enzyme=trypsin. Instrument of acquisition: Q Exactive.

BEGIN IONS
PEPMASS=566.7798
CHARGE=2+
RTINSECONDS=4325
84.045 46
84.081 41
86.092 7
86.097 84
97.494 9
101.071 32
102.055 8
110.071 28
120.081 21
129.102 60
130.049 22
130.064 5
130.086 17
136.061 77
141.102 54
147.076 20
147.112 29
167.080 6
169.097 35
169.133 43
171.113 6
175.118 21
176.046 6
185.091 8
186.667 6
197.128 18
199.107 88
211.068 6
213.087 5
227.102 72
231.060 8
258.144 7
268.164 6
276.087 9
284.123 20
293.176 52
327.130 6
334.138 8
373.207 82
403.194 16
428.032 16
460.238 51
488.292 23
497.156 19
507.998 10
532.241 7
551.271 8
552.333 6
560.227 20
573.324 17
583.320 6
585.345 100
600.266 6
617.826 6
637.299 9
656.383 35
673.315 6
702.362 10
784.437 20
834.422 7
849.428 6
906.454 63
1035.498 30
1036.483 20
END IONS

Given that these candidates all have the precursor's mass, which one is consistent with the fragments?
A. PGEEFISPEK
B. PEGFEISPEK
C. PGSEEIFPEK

B (PEGFEISPEK). Series b and y, matched ions: 9 for A, 12 for B and 3 for C.

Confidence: confident
Fragment ions:
199.107,a2
86.097,imm. L/I
373.207,y3
227.102,b2
906.454,y8
129.102,y1-18
460.238,y4
84.045,imm. E-18
84.081,imm. K-17
1035.498,y9
147.112,y1
120.081,imm. F
284.123,b3
560.227,b5
573.324,y5
130.086,y1-17
702.362,y6
102.055,imm. E
334.138,internal-EGF
532.241,a5
258.144,y2-18
673.315,b6
849.428,y7